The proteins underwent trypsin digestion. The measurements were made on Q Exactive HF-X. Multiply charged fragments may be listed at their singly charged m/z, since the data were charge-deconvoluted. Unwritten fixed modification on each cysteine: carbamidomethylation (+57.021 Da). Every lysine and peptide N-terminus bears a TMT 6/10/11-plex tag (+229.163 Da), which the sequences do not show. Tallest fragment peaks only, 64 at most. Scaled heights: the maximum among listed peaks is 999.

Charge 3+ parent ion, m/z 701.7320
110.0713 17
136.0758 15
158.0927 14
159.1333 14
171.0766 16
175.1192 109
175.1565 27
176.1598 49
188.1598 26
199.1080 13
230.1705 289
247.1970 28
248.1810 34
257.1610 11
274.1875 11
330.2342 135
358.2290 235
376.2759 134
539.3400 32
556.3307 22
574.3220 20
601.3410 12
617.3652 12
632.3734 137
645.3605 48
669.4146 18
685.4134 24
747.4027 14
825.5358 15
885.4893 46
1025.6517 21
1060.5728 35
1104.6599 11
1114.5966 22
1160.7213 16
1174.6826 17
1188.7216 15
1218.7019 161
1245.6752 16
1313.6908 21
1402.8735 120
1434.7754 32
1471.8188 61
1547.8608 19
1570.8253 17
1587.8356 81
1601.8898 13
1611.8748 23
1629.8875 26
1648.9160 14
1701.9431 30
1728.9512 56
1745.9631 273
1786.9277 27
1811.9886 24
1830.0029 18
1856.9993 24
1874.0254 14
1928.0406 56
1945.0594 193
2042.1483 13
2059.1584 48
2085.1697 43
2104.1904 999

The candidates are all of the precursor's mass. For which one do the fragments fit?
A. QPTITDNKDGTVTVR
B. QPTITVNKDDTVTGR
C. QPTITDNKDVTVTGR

A = QPTITDNKDGTVTVR. Ion types: b and y; matched: 18 for A, 8 for B and 14 for C.

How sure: 99%
Assigned peaks: 158.0927 y1-17, 175.1192 y1, 230.1705 tag ion, 257.1610 y2-17, 274.1875 y2, 330.2342 a1, 358.2290 b1, 556.3307 b3, 601.3410 y9-17^2, 632.3734 y6, 669.4146 b4, 747.4027 y7, 885.4893 b6, 1104.6599 y8, 1218.7019 y9, 1434.7754 y11, 1471.8188 b9, 1547.8608 y12, 1601.8898 a11, 1611.8748 b11-18, 1629.8875 b11, 1648.9160 y13, 1728.9512 b12, 1745.9631 y14, 1811.9886 b13-18, 1830.0029 b13